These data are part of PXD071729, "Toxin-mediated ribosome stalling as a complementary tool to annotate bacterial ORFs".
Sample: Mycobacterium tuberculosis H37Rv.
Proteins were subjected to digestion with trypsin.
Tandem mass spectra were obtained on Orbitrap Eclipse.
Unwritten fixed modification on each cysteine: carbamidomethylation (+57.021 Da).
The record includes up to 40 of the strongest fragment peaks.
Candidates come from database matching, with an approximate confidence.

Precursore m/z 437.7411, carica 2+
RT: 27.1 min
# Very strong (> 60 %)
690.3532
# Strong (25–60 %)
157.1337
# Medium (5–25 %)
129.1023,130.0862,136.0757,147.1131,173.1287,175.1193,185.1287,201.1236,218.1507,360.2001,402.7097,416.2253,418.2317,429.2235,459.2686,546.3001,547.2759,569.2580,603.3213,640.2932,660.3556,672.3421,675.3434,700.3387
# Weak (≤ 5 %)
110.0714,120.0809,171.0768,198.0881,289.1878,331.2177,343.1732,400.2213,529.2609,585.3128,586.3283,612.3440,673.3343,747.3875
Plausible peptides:
1. ALSGSVGQR (0.99)
Formula: C35H63N13O13
Backbone bonds with an ion: 6 of 8
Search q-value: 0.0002
From protein: 6-phosphogluconate dehydrogenase, decarboxylating (gnd1, Q79FJ2)
Protein positions: 298-306
Protein's organism: Mycobacterium tuberculosis
Fragment assignments: y7+ at 690.35, a2+ at 157.13, internal-LS-CO at 173.13, y6+ at 603.32, y1+ at 175.12, prec-NH3++ at 429.22, y3+ at 360.20, y4+ at 459.27, b2+ at 185.13, y5+ at 546.30, y7-H2O+ at 672.34, internal-LS at 201.12, y3-NH3+ at 343.17, y6-H2O+ at 585.31